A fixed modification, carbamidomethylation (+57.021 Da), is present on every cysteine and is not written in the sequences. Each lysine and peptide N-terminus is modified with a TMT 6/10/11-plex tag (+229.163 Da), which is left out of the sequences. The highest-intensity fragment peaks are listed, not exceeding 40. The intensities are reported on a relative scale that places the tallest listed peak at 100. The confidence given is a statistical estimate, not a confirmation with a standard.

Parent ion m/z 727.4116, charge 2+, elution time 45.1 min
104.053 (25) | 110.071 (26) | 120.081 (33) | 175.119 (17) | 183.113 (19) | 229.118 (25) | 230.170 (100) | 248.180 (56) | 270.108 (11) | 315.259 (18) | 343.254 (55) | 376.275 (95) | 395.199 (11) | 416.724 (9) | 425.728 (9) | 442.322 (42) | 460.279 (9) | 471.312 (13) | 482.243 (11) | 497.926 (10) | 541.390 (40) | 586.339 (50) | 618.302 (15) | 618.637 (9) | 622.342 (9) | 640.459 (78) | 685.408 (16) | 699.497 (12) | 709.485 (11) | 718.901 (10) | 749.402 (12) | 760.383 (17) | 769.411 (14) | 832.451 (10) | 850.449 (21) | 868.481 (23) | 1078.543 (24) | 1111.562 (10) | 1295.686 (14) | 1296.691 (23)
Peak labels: 376.275 is y1 +K; 622.342 is y3 +MD; 769.411 is y4 +F; 868.481 is y5 +V; 1111.562 is y7 +QD; 343.254 is b1 +L; 471.312 is b2 +Q; 586.339 is b3 +D; 685.408 is b4 +V; 1078.543 is b7 +FMD; 315.259 is a1; 718.901 is prec-NH3++; 104.053 is M immonium; 120.081 is F immonium; 230.170 is cleaved tag
Possible sequences: {"LQDVFMDK": 0.99}
PTMs: only the fixed ones
Calculated mass: 1452.8052 Da
Mass error: +2.3 ppm
Intensity explained: 49%
Cleavages seen: 6 of 7
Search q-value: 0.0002
Source protein: HEAT repeat domain-containing protein (DQK91_12870, A0A6P1ZFV3)
Species: Oceanidesulfovibrio marinus
Residues whose order the peaks leave open: M6-D7

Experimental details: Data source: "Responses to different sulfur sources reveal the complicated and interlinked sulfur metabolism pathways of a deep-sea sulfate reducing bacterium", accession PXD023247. The specimen is from Oceanidesulfovibrio marinus. Protease used: trypsin. Spectra were acquired by HCD fragmentation; the instrument was Q Exactive Plus.